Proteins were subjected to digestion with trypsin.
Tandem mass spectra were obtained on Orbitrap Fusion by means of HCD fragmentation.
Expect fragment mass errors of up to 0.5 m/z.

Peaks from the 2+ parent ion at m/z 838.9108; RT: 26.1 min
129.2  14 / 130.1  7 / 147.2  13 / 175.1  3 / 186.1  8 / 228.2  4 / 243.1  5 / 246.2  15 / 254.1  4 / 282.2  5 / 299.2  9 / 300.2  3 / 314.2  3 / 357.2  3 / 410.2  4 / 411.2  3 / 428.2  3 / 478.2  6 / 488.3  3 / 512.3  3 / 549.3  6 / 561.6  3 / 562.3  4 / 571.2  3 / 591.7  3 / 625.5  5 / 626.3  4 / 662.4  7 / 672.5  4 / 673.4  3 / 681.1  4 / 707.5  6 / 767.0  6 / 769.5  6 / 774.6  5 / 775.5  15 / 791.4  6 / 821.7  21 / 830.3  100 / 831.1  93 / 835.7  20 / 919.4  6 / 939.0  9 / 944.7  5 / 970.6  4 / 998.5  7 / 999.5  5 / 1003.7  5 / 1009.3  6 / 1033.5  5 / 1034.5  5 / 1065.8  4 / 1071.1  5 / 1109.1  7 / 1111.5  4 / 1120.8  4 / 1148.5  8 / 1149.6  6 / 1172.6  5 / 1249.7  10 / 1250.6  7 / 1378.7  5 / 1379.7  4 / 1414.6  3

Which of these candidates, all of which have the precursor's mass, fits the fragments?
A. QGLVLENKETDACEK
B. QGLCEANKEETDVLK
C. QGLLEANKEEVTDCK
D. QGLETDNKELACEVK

The answer is D.

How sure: firm, 99%
Marked peaks: 830.3 is precursor-H2O^2+ | 246.2 is y_2 | 129.2 is y_1-H2O | 147.2 is y_1 | 1249.7 is y_11 | 299.2 is b_3 | 1148.5 is y_10 | 186.1 is b_2 | 998.5 is b_9-NH3 | 662.4 is y_6 | 1250.6 is y_11 13C | 1149.6 is y_10 13C | 478.2 is y_4 | 791.4 is y_7 | 549.3 is y_5 | 1033.5 is y_9 | 1378.7 is y_12 | 625.5 is y_11^2+ | 999.5 is b_9-NH3 13C | 282.2 is b_3-NH3 | 410.2 is b_4-H2O | 1111.5 is b_10-NH3 | 1379.7 is y_12 13C | 228.2 is y_2-H2O | 512.3 is b_5-NH3 | 428.2 is b_4 | 1414.6 is b_13-NH3 | 357.2 is y_3-H2O